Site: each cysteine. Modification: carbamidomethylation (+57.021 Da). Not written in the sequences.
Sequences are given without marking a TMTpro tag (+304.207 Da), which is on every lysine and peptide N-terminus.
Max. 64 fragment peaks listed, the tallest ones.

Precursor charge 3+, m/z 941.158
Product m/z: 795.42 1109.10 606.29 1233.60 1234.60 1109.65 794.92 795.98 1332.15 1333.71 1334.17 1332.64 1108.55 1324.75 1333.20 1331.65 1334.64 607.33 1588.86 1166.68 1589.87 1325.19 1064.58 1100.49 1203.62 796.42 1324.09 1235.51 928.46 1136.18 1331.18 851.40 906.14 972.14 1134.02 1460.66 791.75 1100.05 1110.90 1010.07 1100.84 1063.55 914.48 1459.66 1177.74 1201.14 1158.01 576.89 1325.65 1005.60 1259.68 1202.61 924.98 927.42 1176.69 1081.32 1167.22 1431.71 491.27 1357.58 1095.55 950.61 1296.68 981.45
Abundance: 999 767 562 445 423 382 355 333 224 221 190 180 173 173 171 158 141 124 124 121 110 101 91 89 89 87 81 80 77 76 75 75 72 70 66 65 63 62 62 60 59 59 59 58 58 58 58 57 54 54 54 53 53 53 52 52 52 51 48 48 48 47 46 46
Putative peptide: WDPTANEDPEWILVEKDR
Probability: 99%
PTMs: only the fixed ones; Monoisotopic mass: 2820.4580 Da; Matched intensity: 39%; Cleavages seen: 9 of 17; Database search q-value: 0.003; Protein match: Reticulocalbin-2 (RCN2, Q14257); Location: 217-234; Organism: Homo sapiens
Matched peaks:
y(10)(2+) 795.42
b(2) 606.29
b(8) 1233.60
b(8)+i 1234.60
y(16)(2+) 1108.55
b(2)+i 607.33
y(10) 1588.86
y(10)+i 1589.87
b(7)-18 1100.49
b(17)(2+) 1324.09
y(4) 851.40
b(10)+i 1460.66
y(6) 1063.55
b(10) 1459.66
b(13)-18(2+) 927.42
y(7) 1176.69
b(1) 491.27
y(5) 950.61

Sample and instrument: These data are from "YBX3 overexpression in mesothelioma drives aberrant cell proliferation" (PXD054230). The sample was obtained from Homo sapiens. Sample details: material: cultured cells; mixed conditions: mesothelioma patient-derived cell lines 7T, 8T, 13T and healthy primary control cells. Digested with trypsin. The mass spectrometer used was Orbitrap Fusion Lumos, with CID as the fragmentation method. Fragment tolerance: 0.5 m/z.